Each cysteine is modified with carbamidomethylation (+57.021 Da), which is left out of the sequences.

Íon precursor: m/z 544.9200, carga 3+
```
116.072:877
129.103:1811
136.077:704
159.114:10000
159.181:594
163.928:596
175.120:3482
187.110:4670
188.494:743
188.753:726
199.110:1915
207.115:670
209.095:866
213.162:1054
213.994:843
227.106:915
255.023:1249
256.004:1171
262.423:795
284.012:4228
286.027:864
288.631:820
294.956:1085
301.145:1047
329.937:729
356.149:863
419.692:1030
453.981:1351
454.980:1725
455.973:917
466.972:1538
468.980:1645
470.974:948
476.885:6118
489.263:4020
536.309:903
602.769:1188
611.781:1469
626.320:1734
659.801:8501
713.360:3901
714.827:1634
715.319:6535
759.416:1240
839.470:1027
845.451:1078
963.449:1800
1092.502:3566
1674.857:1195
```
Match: SVQPEESYSHWQR - 99%
Elemental formula: C71H101N21O24
Monoisotopic mass: 1631.7328 Da
Error: +3.3 ppm
Explained intensity: 57%
Bond coverage: 8 of 12
Source protein: Sulfite oxidase, mitochondrial (SUOX, P51687)
Neutral mass: 1631.738 Da
Residues whose order the peaks leave open: S1-V2, P4-E5, S7-Y8, W11-Q12
Ion assignments: imm. Y (136.08); a2 (159.11); y1 (175.12); b2 (187.11); PE-CO internal (199.11); PE-H2O internal (209.10); PE internal (227.11); PEE internal (356.15); y3 (489.26); y9-NH3++ (602.77); y4 (626.32); y10++ (659.80); y5 (713.36); y11-H2O++ (714.83); y11-NH3++ (715.32); y7 (963.45); y8 (1092.50)

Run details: Source species: Homo sapiens. The technique used to fragment the peptides was HCD.